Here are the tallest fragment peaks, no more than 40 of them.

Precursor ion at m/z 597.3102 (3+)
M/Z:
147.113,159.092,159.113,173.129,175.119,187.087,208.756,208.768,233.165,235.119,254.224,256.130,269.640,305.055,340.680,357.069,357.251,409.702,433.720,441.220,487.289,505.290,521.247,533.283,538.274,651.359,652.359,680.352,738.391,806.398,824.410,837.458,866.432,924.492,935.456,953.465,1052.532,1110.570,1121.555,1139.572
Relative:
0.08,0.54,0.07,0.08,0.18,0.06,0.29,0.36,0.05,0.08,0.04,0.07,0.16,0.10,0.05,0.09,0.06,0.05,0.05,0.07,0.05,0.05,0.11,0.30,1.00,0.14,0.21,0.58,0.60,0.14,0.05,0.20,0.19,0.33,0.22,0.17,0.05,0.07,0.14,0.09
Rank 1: RAGTFFWSVSIPHER (confidence 99%)
Modified residues: none
Calculated monoisotopic mass: 1788.9060 Da
Precursor mass error: +1.6 ppm
Intensity explained: 77%
Bonds covered: 9 of 14
Protein: Autotaxin (Enpp2, Q9R1E6)
Position in protein: 269-283
Species: Mus musculus
Residues the ladder does not order: R1-F5, H13-E14
Identified fragments: immonium W at 159.092, y1 at 175.119, internal-PH at 235.119, y4(2+) at 269.640, b6(2+) at 340.680, b7(2+) at 433.720, y3 at 441.220, a5 at 505.290, y4-17 at 521.247, b5 at 533.283, y4 at 538.274, y5 at 651.359, a6 at 652.359, b6 at 680.352, y6 at 738.391, y7 at 837.458, b7 at 866.432, y8 at 924.492, b8-18 at 935.456, b8 at 953.465, b9 at 1052.532, y9 at 1110.570, b10-18 at 1121.555, b10 at 1139.572

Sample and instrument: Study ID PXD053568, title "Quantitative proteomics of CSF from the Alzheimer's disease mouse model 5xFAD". The sample was taken from Mus musculus. Sample conditions: material: cerebrospinal fluid. The sample was digested using trypsin. Instrument used: Q Exactive HF. Fragmentation used: HCD.